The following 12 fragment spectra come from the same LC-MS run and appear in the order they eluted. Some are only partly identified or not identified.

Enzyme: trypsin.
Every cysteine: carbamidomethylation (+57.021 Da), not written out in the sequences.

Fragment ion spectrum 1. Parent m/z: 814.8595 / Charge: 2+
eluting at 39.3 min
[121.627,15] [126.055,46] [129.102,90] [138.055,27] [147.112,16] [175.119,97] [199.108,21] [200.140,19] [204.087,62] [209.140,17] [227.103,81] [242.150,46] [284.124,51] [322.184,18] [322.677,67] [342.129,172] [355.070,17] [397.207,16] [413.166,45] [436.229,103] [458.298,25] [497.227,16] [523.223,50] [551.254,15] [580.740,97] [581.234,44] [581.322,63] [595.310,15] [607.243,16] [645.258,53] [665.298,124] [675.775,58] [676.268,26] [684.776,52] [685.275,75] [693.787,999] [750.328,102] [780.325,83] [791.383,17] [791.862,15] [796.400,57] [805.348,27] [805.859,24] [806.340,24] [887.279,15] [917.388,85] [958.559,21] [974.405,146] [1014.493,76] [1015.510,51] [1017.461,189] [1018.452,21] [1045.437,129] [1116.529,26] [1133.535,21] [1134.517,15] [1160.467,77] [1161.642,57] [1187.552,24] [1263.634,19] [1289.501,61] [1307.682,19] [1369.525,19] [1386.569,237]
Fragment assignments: 175.119 y(1); 199.108 internal PE-CO; 227.103 internal PE; 242.150 b(3); 322.184 y(2); 342.129 internal PED; 413.166 internal PEDA; 436.229 y(3); 523.223 y(9)^2; 551.254 y(4); 580.740 y(10)^2; 607.243 internal PEDAGH; 645.258 y(11)^2; 665.298 y(5); 684.776 y(12)-H2O^2; 685.275 y(12)-NH3^2; 693.787 y(12)^2; 750.328 y(13)^2; 780.325 y(6); 805.348 p-H2O^2; 917.388 y(7); 974.405 y(8); 1045.437 y(9); 1160.467 y(10); 1289.501 y(11); 1369.525 y(12)-NH3; 1386.569 y(12)
Peptide: GALPEDAGHDNDNFR via the M+1 peak
Conf.: 99%

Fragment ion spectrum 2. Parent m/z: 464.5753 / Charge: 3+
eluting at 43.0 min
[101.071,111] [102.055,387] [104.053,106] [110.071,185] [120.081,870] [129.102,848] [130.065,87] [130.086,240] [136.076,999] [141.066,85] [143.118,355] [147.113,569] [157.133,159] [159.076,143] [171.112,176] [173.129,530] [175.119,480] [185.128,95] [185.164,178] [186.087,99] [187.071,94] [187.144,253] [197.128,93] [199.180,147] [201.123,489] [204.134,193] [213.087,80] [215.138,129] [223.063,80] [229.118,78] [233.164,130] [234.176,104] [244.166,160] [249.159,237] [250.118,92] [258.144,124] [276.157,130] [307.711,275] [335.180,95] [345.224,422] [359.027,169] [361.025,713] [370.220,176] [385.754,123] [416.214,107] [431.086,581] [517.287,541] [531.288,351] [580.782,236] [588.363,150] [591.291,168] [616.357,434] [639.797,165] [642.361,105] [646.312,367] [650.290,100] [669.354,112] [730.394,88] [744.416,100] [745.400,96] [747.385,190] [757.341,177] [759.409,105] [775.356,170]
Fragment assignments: 102.055 imm. E; 120.081 imm. F; 175.119 y(1); 345.224 y(3); 370.220 b(3); 517.287 b(4); 531.288 y(5); 588.363 a(5); 616.357 b(5); 646.312 y(6); 745.400 b(6); 757.341 y(7)-H2O; 775.356 y(7)
Peptide: NRVFVEDGEGIR via the M+1 peak
Conf.: 99%

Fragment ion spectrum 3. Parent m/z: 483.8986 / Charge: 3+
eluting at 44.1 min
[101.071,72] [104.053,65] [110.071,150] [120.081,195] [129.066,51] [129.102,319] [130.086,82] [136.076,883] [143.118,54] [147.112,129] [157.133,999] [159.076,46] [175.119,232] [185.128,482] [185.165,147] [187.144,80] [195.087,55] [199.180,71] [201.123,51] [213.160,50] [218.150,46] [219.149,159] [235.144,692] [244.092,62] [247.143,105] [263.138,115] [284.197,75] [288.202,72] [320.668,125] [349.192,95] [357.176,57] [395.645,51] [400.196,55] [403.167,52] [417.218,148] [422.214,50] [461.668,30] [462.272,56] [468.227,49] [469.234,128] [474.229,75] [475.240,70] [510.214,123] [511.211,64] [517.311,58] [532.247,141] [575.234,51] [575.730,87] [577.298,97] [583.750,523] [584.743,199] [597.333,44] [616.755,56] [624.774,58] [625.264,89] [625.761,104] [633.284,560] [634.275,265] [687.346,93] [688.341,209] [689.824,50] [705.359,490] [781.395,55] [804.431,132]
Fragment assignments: 101.071 imm. Q; 110.071 imm. H; 120.081 imm. F; 157.133 a(2); 175.119 y(1); 185.128 b(2); 284.197 b(3); 400.196 y(3)-NH3; 417.218 y(3); 510.214 y(8)^2; 532.247 y(4); 575.234 y(9)-NH3^2; 583.750 y(9)^2; 624.774 y(10)-NH3^2; 633.284 y(10)^2; 689.824 y(11)^2; 781.395 b(7)
Peptide: ALVFVDNHDNQR, carrying a sodium ion in place of a proton (+21.982 Da) at an undetermined site
Conf.: 90%

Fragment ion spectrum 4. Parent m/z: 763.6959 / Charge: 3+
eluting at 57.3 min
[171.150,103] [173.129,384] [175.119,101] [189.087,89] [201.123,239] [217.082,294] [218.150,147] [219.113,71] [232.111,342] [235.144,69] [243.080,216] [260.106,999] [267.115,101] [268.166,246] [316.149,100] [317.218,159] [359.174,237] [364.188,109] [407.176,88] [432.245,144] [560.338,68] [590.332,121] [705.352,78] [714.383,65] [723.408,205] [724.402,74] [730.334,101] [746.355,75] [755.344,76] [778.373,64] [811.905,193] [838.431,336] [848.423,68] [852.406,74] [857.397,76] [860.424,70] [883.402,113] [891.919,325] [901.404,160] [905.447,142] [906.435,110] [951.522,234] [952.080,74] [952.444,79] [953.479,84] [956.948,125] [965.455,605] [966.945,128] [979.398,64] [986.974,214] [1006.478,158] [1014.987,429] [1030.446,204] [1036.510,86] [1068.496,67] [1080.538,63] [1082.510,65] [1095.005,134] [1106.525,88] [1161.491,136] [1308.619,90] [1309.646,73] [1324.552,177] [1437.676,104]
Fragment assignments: 201.123 y(2)-NH3; 218.150 y(2); 232.111 a(2); 260.106 b(2); 317.218 y(3); 359.174 b(3); 407.176 internal CVF; 432.245 y(4); 560.338 y(5); 723.408 y(6); 730.334 y(18)^3; 811.905 y(14)^2; 838.431 y(7); 883.402 y(15)-NH3^2; 891.919 y(15)^2; 951.522 y(8); 956.948 y(16)-NH3^2; 965.455 y(16)^2; 1006.478 y(17)-NH3^2; 1014.987 y(17)^2; 1095.005 y(18)^2; 1437.676 y(12)
Peptide: VCVFCGKENNEIDYKDVAK via the M+1 peak
Conf.: 99%

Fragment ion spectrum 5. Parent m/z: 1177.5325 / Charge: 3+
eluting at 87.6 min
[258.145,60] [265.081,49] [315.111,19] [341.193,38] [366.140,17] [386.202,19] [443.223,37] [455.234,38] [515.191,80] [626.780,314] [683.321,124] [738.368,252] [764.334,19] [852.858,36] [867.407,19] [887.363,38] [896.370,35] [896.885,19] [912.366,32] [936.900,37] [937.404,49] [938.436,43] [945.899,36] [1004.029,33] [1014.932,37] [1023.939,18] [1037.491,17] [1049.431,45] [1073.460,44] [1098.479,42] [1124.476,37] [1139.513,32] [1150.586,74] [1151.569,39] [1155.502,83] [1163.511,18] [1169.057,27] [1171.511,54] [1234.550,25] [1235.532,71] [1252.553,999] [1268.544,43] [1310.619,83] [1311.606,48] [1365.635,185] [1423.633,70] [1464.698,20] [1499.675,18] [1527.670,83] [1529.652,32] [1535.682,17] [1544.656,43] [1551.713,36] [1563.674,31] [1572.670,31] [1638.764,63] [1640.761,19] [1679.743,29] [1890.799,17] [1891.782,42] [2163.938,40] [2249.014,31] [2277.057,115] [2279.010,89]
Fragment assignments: no assignments
Peptide: none found

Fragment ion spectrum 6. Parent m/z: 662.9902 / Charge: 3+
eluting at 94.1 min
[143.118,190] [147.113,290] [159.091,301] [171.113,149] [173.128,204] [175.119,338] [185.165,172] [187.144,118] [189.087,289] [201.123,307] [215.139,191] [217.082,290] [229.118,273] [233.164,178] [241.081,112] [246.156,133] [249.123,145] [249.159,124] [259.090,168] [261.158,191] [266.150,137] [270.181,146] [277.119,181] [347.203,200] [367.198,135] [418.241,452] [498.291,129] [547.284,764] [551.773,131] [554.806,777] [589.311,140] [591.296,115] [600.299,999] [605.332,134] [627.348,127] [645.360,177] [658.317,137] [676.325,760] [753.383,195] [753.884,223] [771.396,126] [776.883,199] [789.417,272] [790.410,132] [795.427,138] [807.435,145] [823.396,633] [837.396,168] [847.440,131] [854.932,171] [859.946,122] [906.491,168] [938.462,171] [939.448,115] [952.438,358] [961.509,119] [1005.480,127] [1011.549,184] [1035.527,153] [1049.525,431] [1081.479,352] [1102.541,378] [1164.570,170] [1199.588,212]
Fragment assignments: no assignments
Peptide: unknown

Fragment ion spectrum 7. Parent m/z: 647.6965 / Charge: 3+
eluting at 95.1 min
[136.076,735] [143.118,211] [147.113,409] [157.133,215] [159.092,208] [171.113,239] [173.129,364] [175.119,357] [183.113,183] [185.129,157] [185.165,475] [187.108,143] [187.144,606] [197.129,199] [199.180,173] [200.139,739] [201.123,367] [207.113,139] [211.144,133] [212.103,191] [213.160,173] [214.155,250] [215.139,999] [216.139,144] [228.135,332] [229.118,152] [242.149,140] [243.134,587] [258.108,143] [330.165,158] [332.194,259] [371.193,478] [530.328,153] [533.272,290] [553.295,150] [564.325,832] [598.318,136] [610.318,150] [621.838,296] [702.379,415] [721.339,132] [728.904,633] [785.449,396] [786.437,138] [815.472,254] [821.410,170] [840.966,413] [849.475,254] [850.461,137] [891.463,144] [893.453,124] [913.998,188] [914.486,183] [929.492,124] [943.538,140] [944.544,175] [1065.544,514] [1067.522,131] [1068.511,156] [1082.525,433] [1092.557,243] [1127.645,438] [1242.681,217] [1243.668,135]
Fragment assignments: 143.118 internal IG-CO; 147.113 y(1); 171.113 internal IG; 201.123 internal ID-CO; 214.155 internal QI-CO; 215.139 a(2); 229.118 internal ID; 242.149 internal QI; 243.134 b(2); 258.108 internal EQ; 330.165 internal TID; 332.194 y(3); 371.193 b(3); 530.328 y(5); 564.325 y(11)^2; 598.318 internal PSKIGD; 621.838 y(12)^2; 702.379 y(7); 728.904 y(14)^2; 785.449 y(15)^2; 815.472 y(8); 840.966 y(16)-NH3^2; 849.475 y(16)^2; 893.453 b(8)-NH3; 913.998 y(17)^2; 1127.645 y(11); 1242.681 y(12)
Peptide: IEQITIDPSKIGDVVGQK via the M+1 peak
Conf.: 99%

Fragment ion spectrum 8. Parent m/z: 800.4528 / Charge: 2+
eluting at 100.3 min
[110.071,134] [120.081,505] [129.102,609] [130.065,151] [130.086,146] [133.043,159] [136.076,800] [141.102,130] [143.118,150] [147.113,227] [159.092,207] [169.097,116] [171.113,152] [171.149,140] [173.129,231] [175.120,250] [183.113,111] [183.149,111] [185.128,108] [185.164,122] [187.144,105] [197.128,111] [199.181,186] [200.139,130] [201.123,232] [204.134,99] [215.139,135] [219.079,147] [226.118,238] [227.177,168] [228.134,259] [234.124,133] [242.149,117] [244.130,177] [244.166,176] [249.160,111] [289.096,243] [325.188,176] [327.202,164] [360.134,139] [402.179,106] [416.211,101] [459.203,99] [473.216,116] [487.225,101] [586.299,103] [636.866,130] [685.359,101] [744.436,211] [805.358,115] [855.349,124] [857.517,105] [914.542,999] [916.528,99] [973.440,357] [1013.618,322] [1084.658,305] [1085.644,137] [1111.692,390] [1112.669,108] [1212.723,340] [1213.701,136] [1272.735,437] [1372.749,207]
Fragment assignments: 133.043 imm. C(cam); 175.120 y(1); 199.181 a(2); 227.177 b(2); 228.134 internal AVG; 242.149 internal AAV; 289.096 internal CGA; 327.202 internal NVL; 360.134 internal CGAA; 586.299 b(6); 685.359 b(7); 744.436 y(7); 857.517 y(8); 914.542 y(9); 1013.618 y(10); 1084.658 y(11); 1212.723 y(13); 1372.749 y(14)
Peptide: LLCGAAVGITANVLAR via the M+1 peak
Conf.: 99%

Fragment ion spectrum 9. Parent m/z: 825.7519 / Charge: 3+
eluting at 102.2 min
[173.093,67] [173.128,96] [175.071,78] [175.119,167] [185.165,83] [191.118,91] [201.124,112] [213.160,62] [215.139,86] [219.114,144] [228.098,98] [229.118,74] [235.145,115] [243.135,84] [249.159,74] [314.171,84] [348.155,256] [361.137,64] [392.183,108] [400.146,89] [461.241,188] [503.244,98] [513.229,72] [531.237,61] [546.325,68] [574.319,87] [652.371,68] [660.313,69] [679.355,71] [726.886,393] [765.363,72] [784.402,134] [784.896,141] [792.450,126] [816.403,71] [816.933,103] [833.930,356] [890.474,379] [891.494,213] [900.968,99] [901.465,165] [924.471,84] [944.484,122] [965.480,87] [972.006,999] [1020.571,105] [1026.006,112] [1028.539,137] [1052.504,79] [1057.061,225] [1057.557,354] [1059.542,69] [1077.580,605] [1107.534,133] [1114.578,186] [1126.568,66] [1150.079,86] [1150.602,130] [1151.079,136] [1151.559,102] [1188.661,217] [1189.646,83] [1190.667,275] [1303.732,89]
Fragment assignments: 175.071 b(2); 175.119 y(1); 228.098 b(3)-H2O; 361.137 b(4); 400.146 b(5)-H2O; 503.244 a(6); 513.229 b(6)-H2O; 531.237 b(6); 726.886 y(12)^2; 784.402 y(13)^2; 833.930 y(14)^2; 890.474 y(15)^2; 944.484 y(7)-NH3; 972.006 y(16)^2; 1028.539 y(17)^2; 1057.061 y(18)^2; 1057.557 y(18)^2+i; 1114.578 y(19)^2; 1150.079 b(21)^2
Peptide: SSADGIYIVDSYGALYPEQIRR via the M+2 peak
Conf.: 90%

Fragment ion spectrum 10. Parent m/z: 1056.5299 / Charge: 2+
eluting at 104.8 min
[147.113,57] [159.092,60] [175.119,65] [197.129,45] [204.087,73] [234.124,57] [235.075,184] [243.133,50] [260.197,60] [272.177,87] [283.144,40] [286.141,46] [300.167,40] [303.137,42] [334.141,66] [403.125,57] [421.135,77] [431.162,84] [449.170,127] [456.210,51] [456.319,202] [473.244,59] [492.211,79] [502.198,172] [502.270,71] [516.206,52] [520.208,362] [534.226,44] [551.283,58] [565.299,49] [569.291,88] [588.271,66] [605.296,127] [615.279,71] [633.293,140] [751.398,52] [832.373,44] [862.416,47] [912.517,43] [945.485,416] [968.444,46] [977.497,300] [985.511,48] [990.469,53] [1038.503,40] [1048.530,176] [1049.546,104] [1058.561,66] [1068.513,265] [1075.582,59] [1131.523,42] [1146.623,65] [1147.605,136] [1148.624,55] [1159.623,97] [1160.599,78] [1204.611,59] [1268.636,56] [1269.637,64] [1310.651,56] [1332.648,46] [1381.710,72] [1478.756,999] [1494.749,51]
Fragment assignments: 147.113 y(1); 235.075 b(2); 286.141 internal VDA; 334.141 b(3); 431.162 b(4)-H2O; 449.170 b(4); 456.210 b(5)-CH4SO; 492.211 a(5); 502.198 b(5)-H2O; 502.270 internal PAYVA; 520.208 b(5); 565.299 y(5); 569.291 b(6)-CH4SO; 605.296 a(6); 615.279 b(6)-H2O; 633.293 b(6); 751.398 y(7); 977.497 y(9); 1048.530 y(10); 1147.605 y(11); 1310.651 y(12); 1381.710 y(13); 1478.756 y(14)
Peptide: SM[+15.9949]VDAIPAYVAPESVAAFEK via the M+1 peak
Conf.: 99%

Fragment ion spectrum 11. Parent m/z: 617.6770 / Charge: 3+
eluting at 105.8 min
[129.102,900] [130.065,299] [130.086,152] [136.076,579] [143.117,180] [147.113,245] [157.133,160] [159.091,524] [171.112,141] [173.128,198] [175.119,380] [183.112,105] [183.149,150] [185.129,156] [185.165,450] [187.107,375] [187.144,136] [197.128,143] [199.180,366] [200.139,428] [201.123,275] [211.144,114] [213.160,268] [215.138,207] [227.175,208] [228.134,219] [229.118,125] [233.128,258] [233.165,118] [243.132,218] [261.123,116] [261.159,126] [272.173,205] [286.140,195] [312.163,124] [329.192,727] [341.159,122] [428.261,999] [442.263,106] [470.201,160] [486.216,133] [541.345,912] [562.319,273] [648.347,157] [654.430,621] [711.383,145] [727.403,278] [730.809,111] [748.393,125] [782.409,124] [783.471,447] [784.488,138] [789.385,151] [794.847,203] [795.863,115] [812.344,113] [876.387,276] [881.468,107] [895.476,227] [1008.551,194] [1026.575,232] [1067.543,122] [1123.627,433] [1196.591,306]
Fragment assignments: 159.091 imm. W; 175.119 y(1); 183.149 internal LP-CO; 185.165 internal IV-CO; 199.180 internal II-CO; 200.139 internal AK; 201.123 internal DL-CO; 211.144 internal LP; 213.160 internal IV; 215.138 internal LE-CO; 227.175 internal II; 229.118 internal DL; 243.132 internal LE; 272.173 y(2); 286.140 b(3); 312.163 y(3)-NH3; 329.192 y(3); 341.159 internal PGW; 428.261 y(4); 442.263 internal LEAK; 470.201 internal PGWE; 486.216 b(5); 541.345 y(5); 562.319 y(10)^2; 654.430 y(6); 727.403 b(7); 783.471 y(7); 881.468 b(9); 1008.551 y(9)-H2O; 1026.575 y(9); 1067.543 b(10); 1123.627 y(10); 1196.591 b(11)
Peptide: GDLEAKLPGWEIIVGPR via the M+1 peak
Conf.: 99%

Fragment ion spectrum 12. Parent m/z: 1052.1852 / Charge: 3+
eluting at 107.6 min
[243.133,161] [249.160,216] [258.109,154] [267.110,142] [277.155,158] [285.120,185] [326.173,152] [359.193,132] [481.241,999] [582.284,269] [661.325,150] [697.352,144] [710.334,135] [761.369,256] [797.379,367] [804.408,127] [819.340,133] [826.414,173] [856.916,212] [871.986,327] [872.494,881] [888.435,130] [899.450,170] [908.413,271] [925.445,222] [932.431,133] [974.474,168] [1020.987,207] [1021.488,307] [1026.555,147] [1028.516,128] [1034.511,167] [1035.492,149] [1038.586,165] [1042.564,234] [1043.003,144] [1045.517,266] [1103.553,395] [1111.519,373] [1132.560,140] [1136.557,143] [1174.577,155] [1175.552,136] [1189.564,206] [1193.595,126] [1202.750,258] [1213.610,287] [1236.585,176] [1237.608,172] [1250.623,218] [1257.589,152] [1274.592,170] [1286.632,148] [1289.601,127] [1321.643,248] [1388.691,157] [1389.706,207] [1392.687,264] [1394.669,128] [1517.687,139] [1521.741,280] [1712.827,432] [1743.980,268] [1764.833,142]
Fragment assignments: 258.109 b(2); 710.334 b(6)-NH3; 1045.517 p-H2O^3; 1136.557 b(22)-NH3^2; 1213.610 y(24)^2; 1388.691 b(13); 1389.706 b(13)+i
Peptide: QEIEQVYAGDIAAAIGLKDTTTGDSLTDEK via the M+2 peak
Conf.: 15%
Not ruled out: QEIEQ[+0.9840]VYAGDIAAAIGLKDTTTGDSLTDEK via the M+1 peak [15%]
A deamidated peptide is hard to tell from a heavier isotope of the unmodified one.